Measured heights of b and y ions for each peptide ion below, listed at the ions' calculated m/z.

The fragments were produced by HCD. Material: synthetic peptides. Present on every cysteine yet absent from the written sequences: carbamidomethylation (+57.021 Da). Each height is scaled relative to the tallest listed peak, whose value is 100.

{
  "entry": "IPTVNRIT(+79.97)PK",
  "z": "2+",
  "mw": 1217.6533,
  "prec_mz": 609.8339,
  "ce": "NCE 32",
  "mz": [147.113, 211.144, 244.166, 312.192, 553.292, 681.404, 794.488, 808.408, 907.476, 1008.524, 1105.577],
  "intensity": [13, 11, 60, 3, 100, 9, 6, 7, 4, 15, 9],
  "label": ["y1", "b2", "y2", "b3", "y9(2+)", "b6", "b7", "y6", "y7", "y8", "y9"]
}

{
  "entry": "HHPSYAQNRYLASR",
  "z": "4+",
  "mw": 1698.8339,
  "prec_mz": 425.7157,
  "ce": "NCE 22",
  "mz": [230.109, 275.125, 311.640, 333.188, 347.159, 360.197, 411.188, 414.551, 418.864, 440.243, 446.272, 459.210, 475.913, 504.273, 539.791, 546.260, 621.323, 627.792, 664.839],
  "intensity": [24, 53, 8, 11, 11, 3, 8, 5, 3, 29, 3, 16, 100, 66, 89, 3, 74, 5, 21],
  "label": ["b4(2+)", "b2", "b5(2+)", "y3", "b6(2+)", "y9(3+)", "b7(2+)", "y10(3+)", "b10(3+)", "y7(2+)", "y4", "b4", "y12(3+)", "y8(2+)", "y9(2+)", "b9(2+)", "y10(2+)", "b10(2+)", "y11(2+)"]
}

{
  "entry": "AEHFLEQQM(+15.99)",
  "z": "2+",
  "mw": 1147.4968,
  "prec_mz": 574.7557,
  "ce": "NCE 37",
  "mz": [166.053, 201.087, 294.112, 338.146, 364.174, 422.170, 428.203, 485.214, 598.298, 727.341, 855.400],
  "intensity": [68, 2, 8, 100, 3, 2, 1, 58, 28, 19, 6],
  "label": ["y1", "b2", "y2", "b3", "b6(2+)", "y3", "b7(2+)", "b4", "b5", "b6", "b7"]
}

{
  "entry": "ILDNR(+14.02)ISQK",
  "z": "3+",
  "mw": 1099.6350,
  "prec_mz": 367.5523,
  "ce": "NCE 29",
  "mz": [147.113, 227.175, 275.171, 362.203, 380.227, 437.741, 475.287, 494.283, 626.362, 645.404, 759.447, 874.474],
  "intensity": [41, 6, 3, 15, 75, 83, 6, 100, 12, 2, 10, 17],
  "label": ["y1", "b2", "y2", "y3", "y6(2+)", "y7(2+)", "y4", "y8(2+)", "b5", "y5", "y6", "y7"]
}

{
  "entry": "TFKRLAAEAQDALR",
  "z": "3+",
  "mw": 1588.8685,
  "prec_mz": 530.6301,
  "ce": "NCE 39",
  "mz": [175.119, 249.123, 267.163, 288.203, 301.666, 359.240, 394.742, 459.264, 474.267, 494.782, 533.319, 602.326, 607.336, 646.404, 671.383, 673.363, 717.441, 744.918, 788.478, 802.405, 873.442, 917.520, 944.480, 988.557, 1057.564],
  "intensity": [85, 9, 3, 16, 1, 100, 9, 7, 85, 3, 9, 50, 12, 3, 62, 53, 10, 19, 13, 15, 12, 21, 6, 6, 6],
  "label": ["y1", "b2", "b4(2+)", "y2", "y5(2+)", "y3", "b7(2+)", "b8(2+)", "y4", "b9(2+)", "b4", "y5", "y11(2+)", "b5", "y12(2+)", "y6", "b6", "y13(2+)", "b7", "y7", "y8", "b8", "y9", "b9", "y10"]
}

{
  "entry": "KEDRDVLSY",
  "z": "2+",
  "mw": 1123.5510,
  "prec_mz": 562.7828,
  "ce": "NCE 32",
  "mz": [182.081, 258.145, 269.113, 322.654, 372.188, 373.172, 382.197, 428.730, 472.246, 529.273, 644.300, 743.368, 752.394, 856.452, 867.421, 943.484, 996.463],
  "intensity": [81, 2, 100, 23, 25, 3, 4, 48, 35, 4, 29, 45, 8, 86, 29, 26, 62],
  "label": ["y1", "b2", "y2", "b5(2+)", "b6(2+)", "b3", "y3", "b7(2+)", "b8(2+)", "b4", "b5", "b6", "y6", "b7", "y7", "b8", "y8"]
}

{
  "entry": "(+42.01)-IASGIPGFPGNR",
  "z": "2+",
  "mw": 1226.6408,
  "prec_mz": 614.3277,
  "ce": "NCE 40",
  "mz": [175.119, 227.139, 314.171, 346.183, 371.193, 372.693, 443.236, 590.305, 647.326, 744.379, 857.463, 914.484, 1001.516, 1072.553],
  "intensity": [9, 36, 4, 1, 7, 5, 24, 3, 9, 100, 2, 4, 3, 2],
  "label": ["y1", "b2", "b3", "y3", "b4", "y7(2+)", "y4", "y5", "y6", "y7", "y8", "y9", "y10", "y11"]
}

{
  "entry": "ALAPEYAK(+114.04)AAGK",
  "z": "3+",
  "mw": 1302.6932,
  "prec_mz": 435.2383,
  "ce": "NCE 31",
  "mz": [147.113, 185.128, 204.134, 256.166, 275.171, 294.677, 346.208, 411.727, 476.248, 482.261, 524.775, 560.293, 588.346, 645.324, 659.383, 822.447, 951.489, 1048.542],
  "intensity": [6, 48, 15, 7, 10, 1, 17, 3, 1, 1, 100, 24, 15, 1, 19, 35, 22, 4],
  "label": ["y1", "b2", "y2", "b3", "y3", "y5(2+)", "y4", "y7(2+)", "y8(2+)", "b5", "y9(2+)", "y10(2+)", "y5", "b6", "y6", "y7", "y8", "y9"]
}

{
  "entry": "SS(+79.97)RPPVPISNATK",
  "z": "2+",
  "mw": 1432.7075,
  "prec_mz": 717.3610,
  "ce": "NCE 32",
  "mz": [147.113, 248.160, 319.198, 411.139, 433.241, 512.295, 520.273, 590.346, 730.409, 926.531, 1023.583],
  "intensity": [28, 45, 17, 2, 12, 14, 27, 7, 63, 6, 100],
  "label": ["y1", "y2", "y3", "b3", "y4", "y10(2+)", "y5", "y11(2+)", "y7", "y9", "y10"]
}

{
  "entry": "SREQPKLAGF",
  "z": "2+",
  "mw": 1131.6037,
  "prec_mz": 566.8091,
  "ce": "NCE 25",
  "mz": [166.086, 223.108, 244.140, 294.145, 363.698, 407.229, 420.240, 455.759, 484.270, 501.242, 632.377, 726.389, 839.473, 910.510],
  "intensity": [14, 22, 4, 14, 14, 14, 74, 100, 27, 57, 20, 47, 26, 7],
  "label": ["y1", "y2", "b2", "y3", "b6(2+)", "y4", "b7(2+)", "b8(2+)", "b9(2+)", "b4", "y6", "b6", "b7", "b8"]
}